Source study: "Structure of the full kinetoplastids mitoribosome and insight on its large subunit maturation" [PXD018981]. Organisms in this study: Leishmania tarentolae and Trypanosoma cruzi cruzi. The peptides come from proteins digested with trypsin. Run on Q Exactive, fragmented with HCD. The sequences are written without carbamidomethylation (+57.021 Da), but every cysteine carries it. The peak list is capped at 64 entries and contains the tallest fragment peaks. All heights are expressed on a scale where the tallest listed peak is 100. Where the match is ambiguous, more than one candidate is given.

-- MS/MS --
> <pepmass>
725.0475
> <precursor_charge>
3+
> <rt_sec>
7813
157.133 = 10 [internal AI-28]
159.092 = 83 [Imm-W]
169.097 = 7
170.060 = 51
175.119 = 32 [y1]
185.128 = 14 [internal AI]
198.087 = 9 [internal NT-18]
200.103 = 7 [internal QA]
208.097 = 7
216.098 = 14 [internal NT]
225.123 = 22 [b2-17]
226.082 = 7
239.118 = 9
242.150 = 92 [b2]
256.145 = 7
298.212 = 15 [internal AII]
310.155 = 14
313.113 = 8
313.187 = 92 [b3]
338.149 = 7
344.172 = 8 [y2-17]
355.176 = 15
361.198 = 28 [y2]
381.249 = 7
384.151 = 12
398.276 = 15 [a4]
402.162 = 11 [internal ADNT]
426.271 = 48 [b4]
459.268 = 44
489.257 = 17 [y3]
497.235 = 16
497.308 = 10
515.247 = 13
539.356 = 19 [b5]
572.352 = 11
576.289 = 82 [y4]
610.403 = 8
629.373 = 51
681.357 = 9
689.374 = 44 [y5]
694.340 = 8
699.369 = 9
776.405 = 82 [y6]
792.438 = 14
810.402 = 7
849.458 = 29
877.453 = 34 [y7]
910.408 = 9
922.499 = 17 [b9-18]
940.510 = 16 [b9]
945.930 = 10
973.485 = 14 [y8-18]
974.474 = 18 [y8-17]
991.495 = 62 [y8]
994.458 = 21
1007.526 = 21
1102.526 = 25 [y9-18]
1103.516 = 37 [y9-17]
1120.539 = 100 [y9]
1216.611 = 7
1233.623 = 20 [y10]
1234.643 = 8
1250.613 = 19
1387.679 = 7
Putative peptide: IQAIIADNTIENTSLSQWR
Probability: 0.99
Formula: C94H153N27O32 | Precursor mass error: +1.5 ppm | Matched intensity: 69% | Cleavages seen: 14 of 18 | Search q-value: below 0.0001 | Protein match: Uncharacterized protein (LtaPh_3634500, A0A640KUI5) | Position in protein: 143-161 | Taxon: Leishmania tarentolae | Measured neutral mass: 2172.121 Da | Stretches of unproven order: I1-Q2, A6-T9
Probable second peptide in the scan: WPAWMDHGADGTGYGIGLNR (3+), giving b3 355.176, y4 459.268, y5 572.352, y6 629.373, y7 792.438, y8 849.458, y10 1007.526, y13 1250.613, y14 1387.679